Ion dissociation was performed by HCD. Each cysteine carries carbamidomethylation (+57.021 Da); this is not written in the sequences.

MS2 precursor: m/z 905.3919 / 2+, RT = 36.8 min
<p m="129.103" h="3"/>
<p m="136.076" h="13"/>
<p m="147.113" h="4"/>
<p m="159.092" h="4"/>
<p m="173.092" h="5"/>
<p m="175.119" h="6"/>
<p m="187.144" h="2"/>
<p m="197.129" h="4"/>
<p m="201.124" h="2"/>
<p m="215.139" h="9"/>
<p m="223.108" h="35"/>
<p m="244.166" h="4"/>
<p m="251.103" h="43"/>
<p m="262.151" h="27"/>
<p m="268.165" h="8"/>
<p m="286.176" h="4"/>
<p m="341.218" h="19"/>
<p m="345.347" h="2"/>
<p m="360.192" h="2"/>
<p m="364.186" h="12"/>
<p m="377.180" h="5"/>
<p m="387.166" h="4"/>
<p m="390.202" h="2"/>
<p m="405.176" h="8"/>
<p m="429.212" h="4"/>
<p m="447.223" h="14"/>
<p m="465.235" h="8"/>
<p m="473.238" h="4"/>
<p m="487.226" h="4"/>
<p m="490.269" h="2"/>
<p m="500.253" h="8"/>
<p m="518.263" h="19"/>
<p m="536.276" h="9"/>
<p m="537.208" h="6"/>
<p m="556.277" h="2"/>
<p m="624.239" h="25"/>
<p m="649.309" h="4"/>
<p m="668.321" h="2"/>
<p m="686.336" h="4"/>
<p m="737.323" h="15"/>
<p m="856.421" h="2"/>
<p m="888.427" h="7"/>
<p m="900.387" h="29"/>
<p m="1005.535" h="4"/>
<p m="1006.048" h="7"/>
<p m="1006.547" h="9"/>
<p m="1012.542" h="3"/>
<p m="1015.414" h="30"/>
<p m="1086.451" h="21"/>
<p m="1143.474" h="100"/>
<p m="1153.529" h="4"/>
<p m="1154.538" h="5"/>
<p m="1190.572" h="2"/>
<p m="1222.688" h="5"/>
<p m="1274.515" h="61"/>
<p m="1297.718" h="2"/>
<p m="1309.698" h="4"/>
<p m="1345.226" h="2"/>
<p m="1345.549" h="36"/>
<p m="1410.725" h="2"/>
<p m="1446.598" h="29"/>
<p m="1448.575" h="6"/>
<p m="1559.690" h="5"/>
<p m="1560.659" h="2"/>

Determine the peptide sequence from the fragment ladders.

Precursor m/z 905.3919, charge 2+, neutral mass 1808.769 Da.

y ladder, starting at 19.018 for water plus a proton, read from the C-terminus:
y1 175.119: +156.101 = R
y2 262.151: +87.032 = S
y3 377.180: +115.029 = D
y4 537.208: +160.028 = C(+57.02)
y5 624.239: +87.031 = S
y6 737.323: +113.084 = L/I
y7 900.387: +163.064 = Y
y8 1015.414: +115.027 = D
y9 1086.451: +71.037 = A
y10 1143.474: +57.023 = G
y11 1274.515: +131.041 = M
y12 1345.549: +71.034 = A
y13 1446.598: +101.049 = T
y14 1559.690: +113.092 = L/I
From the last y ion to the intact peptide (MH+): 250.09 = a gap that fits S + Y (order open)

b series from the N-terminal end, starting value H+ (1.007):
b2 251.103: +250.096 = a gap that fits S + Y (order open)
b3 364.186: +113.083 = L/I
b4 465.235: +101.049 = T
b5 536.276: +71.041 = A

These singly charged ions give only part of the sequence: [250.096 Da]LTAMGADYLSCDSR. L stands for leucine or isoleucine, which have the same mass.

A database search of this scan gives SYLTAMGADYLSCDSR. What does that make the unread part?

SY weighs 250.095, for the gap of 250.096.
Its calculated mass is 1808.771 Da, and the precursor gives 1808.769.

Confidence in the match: confident
Fragment matches: 136.076 (immonium Y); 173.092 (int. TA); 175.119 (y1); 187.144 (int. LT-CO); 197.129 (int. LT-H2O); 201.124 (int. LS); 215.139 (int. LT); 223.108 (a2); 251.103 (b2); 262.151 (y2); 268.165 (int. LTA-H2O); 286.176 (int. LTA); 364.186 (b3); 377.180 (y3); 447.223 (b4-H2O); 465.235 (b4); 518.263 (b5-H2O); 536.276 (b5); 537.208 (y4); 624.239 (y5); 737.323 (y6); 900.387 (y7); 1015.414 (y8); 1086.451 (y9); 1143.474 (y10); 1274.515 (y11); 1345.549 (y12); 1446.598 (y13); 1559.690 (y14)